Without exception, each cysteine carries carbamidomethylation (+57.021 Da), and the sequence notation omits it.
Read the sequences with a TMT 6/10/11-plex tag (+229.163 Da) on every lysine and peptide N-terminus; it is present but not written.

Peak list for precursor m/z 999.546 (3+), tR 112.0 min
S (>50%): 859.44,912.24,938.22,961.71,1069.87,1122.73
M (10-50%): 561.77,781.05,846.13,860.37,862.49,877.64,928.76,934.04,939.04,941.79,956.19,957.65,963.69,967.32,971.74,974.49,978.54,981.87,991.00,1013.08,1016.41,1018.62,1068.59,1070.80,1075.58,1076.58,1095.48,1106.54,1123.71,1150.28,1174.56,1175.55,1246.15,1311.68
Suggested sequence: KAGFFLPPDEYVVTDPEQEK
Chance of being right: 0.90
Formula: C131[13C]12H217N26[15N]3O40 | Monoisotopic mass: 2995.6151 Da | Intensity explained: 61% | Protein: Mediator of DNA damage checkpoint protein 1 (MDC1, Q14676) | Location: 1958-1977 | Organism: Homo sapiens | Order taken from the database: K1-L6, P7-E10, Y11-V12, P16-E19
Explained peaks: 561.77 [b6++] | 781.05 [b10++] | 859.44 [y5] | 860.37 [y5 isotope] | 862.49 [b11++ or b4] | 912.24 [b12++] | 938.22 [y14++] | 961.71 [b13++] | 974.49 [y6] | 1069.87 [b15++] | 1075.58 [y7] | 1076.58 [y7 isotope] | 1122.73 [b6] | 1123.71 [b6 isotope] | 1174.56 [y8] | 1311.68 [b19++]

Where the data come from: The biological material was derived from Homo sapiens. Recorded for this sample: fraction: 18. Digest: trypsin. Mass spectrometer: Orbitrap Fusion Lumos. Fragmentation method: CID. Fragment tolerance: 0.5 m/z.